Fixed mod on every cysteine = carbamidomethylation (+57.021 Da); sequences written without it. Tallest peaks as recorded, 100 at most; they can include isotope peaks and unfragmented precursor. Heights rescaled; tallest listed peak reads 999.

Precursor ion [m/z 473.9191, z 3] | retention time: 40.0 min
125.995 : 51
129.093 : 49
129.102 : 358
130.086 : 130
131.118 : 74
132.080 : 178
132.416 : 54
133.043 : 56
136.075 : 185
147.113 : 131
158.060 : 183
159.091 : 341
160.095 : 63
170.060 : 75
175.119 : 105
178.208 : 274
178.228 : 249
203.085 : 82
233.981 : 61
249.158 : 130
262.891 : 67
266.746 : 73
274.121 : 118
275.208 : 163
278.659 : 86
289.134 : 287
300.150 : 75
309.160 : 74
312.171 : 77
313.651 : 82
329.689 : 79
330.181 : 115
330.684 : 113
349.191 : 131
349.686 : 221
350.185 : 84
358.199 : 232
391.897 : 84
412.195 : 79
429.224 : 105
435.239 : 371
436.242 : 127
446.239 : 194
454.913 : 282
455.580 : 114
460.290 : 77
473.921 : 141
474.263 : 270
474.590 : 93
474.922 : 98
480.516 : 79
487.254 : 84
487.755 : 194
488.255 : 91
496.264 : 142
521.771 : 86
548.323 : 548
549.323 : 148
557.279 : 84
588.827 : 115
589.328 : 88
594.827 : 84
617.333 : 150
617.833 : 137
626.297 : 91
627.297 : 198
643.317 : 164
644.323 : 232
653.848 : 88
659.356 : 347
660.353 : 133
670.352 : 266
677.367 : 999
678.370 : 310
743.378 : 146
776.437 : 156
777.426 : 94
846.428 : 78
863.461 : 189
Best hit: WK(gg)QSVELCKK [0.99]
Molecular formula: C62H102N18O18S
Monoisotopic mass: 1418.7340 Da
Bond coverage: 9 of 9
From protein: Clathrin heavy chain 1 (CLTC, Q00610)
Location: 1521-1530
Species: Homo sapiens
Measured neutral mass: 1418.735 Da
Annotation: y1-H2O at 129.10 | y1-NH3 at 130.09 | immonium C(cam) at 133.04 | y1 at 147.11 | immonium W at 159.09 | immonium W+i at 160.10 | internal LC at 274.12 | y2 at 275.21 | internal CK at 289.13 | b4-H2O²⁺ at 313.65 | y5-H2O²⁺ at 330.18 | b2-NH3 at 412.20 | b2 at 429.22 | y3 at 435.24 | y3+i at 436.24 | p³⁺ at 473.92 | y8-H2O²⁺ at 487.25 | y8-NH3²⁺ at 487.76 | y8-NH3²⁺+i at 488.26 | y8²⁺ at 496.26 | y4 at 548.32 | y4+i at 549.32 | b3 at 557.28 | y9²⁺ at 617.33 | y9²⁺+i at 617.83 | b4-H2O at 626.30 | b4-NH3 at 627.30 | b4 at 644.32 | y5-H2O at 659.36 | y5-H2O+i at 660.35 | y5 at 677.37 | y5+i at 678.37 | b5 at 743.38 | y6 at 776.44 | y7-NH3 at 846.43 | y7 at 863.46

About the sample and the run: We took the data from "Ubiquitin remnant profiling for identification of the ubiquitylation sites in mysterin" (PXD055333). The sample is from Homo sapiens. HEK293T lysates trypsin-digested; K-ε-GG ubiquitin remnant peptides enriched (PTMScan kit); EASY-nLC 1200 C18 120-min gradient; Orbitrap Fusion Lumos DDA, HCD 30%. The peptides result from digestion with trypsin. MS/MS on Orbitrap Fusion Lumos, fragmentation by HCD.